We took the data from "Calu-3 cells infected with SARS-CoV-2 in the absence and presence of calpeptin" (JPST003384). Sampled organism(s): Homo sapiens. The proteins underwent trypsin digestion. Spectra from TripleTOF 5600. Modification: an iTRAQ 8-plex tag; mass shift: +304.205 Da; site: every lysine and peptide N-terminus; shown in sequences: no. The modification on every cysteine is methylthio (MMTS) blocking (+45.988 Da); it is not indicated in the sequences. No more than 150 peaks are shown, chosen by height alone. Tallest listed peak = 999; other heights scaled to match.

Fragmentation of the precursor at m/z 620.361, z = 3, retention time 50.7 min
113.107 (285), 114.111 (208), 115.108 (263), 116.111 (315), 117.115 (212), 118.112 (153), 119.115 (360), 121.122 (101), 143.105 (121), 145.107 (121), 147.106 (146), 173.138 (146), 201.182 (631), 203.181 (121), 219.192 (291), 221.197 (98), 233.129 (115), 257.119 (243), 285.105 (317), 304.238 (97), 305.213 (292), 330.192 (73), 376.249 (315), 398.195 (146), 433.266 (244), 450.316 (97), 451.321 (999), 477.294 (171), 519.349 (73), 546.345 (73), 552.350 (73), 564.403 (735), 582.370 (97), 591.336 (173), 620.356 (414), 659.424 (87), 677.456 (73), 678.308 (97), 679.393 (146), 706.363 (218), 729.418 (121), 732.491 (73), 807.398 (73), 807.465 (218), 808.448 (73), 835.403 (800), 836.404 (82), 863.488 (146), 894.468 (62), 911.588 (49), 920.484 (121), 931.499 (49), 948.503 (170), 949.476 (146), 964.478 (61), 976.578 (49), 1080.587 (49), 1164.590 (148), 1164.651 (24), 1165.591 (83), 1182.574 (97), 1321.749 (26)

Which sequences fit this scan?
ATNDEIFSILK (near certain)

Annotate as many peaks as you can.
| m/z | ion |
|---|---|
| 451.32 | y1+ |
| 835.40 | b5+ |
| 564.40 | y2+ |
| 620.36 | parent+++ |
| 119.12 | reporter |
| 116.11 | reporter |
| 376.25 | b1+ |
| 305.21 | cleaved tag |
| 113.11 | reporter |
| 115.11 | reporter |
| 706.36 | b4+ |
| 117.12 | reporter |
| 114.11 | reporter |
| 591.34 | b3+ |
| 477.29 | b2+ |
| 948.50 | b6+ |
| 118.11 | reporter |
| 1164.59 | b8-H2O+ |
| 121.12 | reporter |
| 1182.57 | b8+ |
| 1165.59 | b8-H2O+ 13C |
| 836.40 | b5+ 13C |
| 911.59 | y5+ |

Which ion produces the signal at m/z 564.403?
Ion y2+ is the peak at m/z 564.403: the last 2 residues (LK), charge 1+.

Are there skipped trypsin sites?
No site was missed.